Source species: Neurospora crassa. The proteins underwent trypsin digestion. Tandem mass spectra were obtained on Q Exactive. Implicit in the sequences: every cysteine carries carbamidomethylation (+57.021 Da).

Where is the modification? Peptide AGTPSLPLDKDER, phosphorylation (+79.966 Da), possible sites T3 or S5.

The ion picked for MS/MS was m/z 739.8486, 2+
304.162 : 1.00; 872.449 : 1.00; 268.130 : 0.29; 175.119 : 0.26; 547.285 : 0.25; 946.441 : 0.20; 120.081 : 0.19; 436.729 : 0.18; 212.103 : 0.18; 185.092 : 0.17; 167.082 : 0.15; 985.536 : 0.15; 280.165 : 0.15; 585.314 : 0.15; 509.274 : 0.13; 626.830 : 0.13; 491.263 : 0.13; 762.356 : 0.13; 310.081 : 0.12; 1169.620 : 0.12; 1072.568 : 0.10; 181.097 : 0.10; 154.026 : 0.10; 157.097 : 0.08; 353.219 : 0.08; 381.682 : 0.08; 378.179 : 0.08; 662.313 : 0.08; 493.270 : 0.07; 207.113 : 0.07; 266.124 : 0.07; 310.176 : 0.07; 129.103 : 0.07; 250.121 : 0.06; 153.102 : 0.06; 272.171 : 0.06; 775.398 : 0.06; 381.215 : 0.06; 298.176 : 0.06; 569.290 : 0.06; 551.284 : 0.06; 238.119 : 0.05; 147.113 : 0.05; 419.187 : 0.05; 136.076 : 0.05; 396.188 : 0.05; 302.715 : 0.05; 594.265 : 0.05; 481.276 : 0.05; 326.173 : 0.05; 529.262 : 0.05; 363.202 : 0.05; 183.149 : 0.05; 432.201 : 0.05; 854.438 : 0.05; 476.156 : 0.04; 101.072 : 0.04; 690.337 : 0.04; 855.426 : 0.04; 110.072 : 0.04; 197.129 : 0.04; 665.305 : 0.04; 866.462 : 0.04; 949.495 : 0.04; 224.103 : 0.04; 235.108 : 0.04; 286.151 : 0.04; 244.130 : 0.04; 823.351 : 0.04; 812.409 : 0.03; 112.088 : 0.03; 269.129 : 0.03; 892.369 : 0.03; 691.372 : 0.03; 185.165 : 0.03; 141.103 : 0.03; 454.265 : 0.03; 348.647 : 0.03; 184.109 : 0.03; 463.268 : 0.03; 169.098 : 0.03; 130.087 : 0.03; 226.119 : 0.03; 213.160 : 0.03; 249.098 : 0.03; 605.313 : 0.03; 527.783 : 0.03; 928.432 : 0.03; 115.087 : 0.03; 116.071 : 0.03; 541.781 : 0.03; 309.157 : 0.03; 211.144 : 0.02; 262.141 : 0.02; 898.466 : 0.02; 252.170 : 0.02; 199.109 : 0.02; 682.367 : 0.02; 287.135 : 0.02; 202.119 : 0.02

T3 carries the modification: AGT[+79.9663]PSLPLDKDER. Take b3 at 310.081, y10 2+ at 585.314 and y10 at 1169.620: this evidence fits T3 and not S5.

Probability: 0.99
Peak assignments: a2 101.072; imm. R-NH3 112.088; PS-CO internal 157.097; PS-H2O internal 167.082; y1 175.119; LP-CO internal 183.149; PS internal 185.092; LP internal 211.144; b3-H3PO4 212.103; DK internal 244.130; PSL-H2O internal 280.165; y2-H2O 286.151; y2-NH3 287.135; PSL internal 298.176; y2 304.162; b4-H3PO4 309.157; b3 310.081; PLD internal 326.173; b5-H3PO4 396.188; y3 419.187; y7 2+ 436.729; PLDK internal 454.265; b5-H2O 476.156; y8 2+ 493.270; b6-H3PO4 509.274; y9-H2O 2+ 527.783; y4 547.285; y10 2+ 585.314; y11-H3PO4 2+ 626.830; y5 662.313; y6 775.398; y7-H2O 854.438; y7-NH3 855.426; y7 872.449; y8 985.536; y9 1072.568; y10 1169.620